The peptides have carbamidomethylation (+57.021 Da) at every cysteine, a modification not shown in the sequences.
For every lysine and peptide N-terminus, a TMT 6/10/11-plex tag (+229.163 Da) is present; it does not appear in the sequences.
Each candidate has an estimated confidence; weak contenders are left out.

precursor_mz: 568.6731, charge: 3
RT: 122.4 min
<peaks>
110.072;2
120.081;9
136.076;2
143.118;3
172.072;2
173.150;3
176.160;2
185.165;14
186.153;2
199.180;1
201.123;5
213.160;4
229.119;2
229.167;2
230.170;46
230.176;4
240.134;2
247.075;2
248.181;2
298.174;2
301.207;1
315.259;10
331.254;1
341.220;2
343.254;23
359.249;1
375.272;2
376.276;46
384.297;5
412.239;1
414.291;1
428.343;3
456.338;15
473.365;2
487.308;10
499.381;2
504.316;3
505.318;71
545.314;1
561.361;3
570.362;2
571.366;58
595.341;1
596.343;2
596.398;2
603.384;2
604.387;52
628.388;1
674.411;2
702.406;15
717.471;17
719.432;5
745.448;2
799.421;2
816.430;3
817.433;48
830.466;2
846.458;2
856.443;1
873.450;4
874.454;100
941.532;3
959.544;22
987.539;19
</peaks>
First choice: LLDMDGIIVEK - 99%
Modifications: only the fixed ones | Calculated mass: 1702.9945 Da | Backbone bonds with an ion: 10 of 10 | Protein match: Eukaryotic translation initiation factor 3 subunit A (EIF3A, Q14152) | Residues: 341-351 | Protein's organism: Homo sapiens
Ion assignments:
internal IV-CO: 185.165
internal LD-CO: 201.123
internal IV: 213.160
internal LD: 229.119
tag ion: 230.170
internal DM: 247.075
a1: 315.259
b1: 343.254
y1-NH3: 359.249
y1: 376.276
a2: 428.343
b2: 456.338
y2-H2O: 487.308
y2: 505.318
b3: 571.366
y3: 604.387
a4: 674.411
b4: 702.406
y4: 717.471
b5-H2O: 799.421
b5: 817.433
a6: 846.458
b6-H2O: 856.443
b6: 874.454
a7: 959.544
b7: 987.539

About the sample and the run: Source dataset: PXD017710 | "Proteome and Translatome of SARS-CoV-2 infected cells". Species: Homo sapiens. The protein sample was treated with trypsin for digestion. The fragmentation method was HCD, and the measurements were made on Q Exactive HF.